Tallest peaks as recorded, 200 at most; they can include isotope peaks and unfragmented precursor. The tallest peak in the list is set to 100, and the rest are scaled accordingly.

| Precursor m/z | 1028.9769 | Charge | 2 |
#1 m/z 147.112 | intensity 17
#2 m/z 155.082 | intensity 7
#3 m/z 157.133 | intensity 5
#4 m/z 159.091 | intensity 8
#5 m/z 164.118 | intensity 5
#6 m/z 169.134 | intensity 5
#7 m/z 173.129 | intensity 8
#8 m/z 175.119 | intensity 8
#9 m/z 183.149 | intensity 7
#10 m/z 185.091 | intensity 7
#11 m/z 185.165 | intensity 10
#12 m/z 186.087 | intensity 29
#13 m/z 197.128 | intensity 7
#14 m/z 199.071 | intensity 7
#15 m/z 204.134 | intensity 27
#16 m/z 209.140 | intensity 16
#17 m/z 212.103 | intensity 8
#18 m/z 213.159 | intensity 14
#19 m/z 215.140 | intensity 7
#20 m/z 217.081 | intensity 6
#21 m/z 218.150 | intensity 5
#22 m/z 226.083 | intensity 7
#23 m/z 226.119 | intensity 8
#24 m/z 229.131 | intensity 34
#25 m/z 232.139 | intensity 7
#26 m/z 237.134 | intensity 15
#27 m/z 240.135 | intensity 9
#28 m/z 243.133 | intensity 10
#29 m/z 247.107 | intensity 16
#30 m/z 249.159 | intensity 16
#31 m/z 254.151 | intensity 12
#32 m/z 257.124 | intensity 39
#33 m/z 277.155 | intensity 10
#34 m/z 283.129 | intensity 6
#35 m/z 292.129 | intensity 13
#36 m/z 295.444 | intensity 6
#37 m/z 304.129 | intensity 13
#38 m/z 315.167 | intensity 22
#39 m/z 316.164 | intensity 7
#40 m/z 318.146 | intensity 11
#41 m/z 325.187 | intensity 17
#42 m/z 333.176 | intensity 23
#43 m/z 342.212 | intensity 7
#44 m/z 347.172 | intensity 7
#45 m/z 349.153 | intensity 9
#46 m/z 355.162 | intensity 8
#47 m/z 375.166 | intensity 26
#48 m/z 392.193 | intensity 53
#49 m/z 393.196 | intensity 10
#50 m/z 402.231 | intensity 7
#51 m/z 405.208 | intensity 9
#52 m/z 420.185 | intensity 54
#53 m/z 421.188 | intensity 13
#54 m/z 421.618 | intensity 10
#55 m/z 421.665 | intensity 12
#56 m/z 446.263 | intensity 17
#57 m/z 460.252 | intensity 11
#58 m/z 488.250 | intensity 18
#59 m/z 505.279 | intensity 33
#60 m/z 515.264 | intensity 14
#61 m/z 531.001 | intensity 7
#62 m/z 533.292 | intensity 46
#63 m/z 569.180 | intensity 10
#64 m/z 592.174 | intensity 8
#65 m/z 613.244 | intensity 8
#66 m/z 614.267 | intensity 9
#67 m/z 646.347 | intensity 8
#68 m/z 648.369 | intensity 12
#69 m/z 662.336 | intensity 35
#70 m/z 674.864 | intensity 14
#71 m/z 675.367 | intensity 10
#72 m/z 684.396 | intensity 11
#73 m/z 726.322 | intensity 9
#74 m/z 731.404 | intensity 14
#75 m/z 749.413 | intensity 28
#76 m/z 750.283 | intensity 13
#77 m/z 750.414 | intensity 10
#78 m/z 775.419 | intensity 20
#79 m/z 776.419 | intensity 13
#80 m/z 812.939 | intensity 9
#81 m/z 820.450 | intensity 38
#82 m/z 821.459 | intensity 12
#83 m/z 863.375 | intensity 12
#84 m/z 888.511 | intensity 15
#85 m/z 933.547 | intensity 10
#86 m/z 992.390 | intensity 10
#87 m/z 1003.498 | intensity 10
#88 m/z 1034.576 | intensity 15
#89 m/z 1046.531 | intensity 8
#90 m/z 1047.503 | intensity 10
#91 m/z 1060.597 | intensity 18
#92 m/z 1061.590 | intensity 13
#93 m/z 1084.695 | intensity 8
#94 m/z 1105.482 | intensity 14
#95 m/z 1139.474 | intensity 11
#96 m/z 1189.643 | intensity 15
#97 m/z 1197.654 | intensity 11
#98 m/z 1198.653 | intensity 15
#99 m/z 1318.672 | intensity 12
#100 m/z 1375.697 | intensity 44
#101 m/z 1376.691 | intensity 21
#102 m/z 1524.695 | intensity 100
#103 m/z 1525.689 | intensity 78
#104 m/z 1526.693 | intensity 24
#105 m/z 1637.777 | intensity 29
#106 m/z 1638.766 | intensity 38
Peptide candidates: {"GAGAYIC[+45.9877]GEETALIESIEGK": "probable, 90%"}
PTMs: methylthio (MMTS) blocking on C7
Chemical formula: C87H141N21O32S2
Theoretical neutral mass: 2055.9493 Da
Error: -4.9 ppm
Share of listed intensity explained: 37%
Bond coverage: 15 of 19
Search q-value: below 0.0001
Taxon: Diaphorina citri
Observed mass: 2055.939 Da
Stretches of unproven order: G1-G3, I6-C7, T11-A12
Peak assignments:
mz,ion
147.112,y1
186.087,b3
204.134,y2
229.131,a4
257.124,b4
292.129,GAY internal
315.167,y3-H2O
333.176,y3
392.193,a5
393.196,a5 iso1
420.185,b5
421.188,b5 iso1
446.263,y4
515.264,b6-H2O
533.292,y5
662.336,y6
775.419,y7
776.419,y7 iso1
888.511,y8
1060.597,y10
1189.643,y11
1318.672,y12
1375.697,y13
1376.691,y13 iso1
1637.777,y15

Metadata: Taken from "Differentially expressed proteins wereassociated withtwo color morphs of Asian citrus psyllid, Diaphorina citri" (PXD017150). Taxonomy: Diaphorina citri. The study compares protein profiles of blue and non-blue (gray and yellow) color morphs of the Asian citrus psyllid, which differ in flight capacity and in how efficiently they transmit the Huanglongbing-associated bacterium. It also asks how infection with that bacterium changes the abundance of immunity-related proteins in each morph. Protease: trypsin. Analysis was carried out on Q Exactive.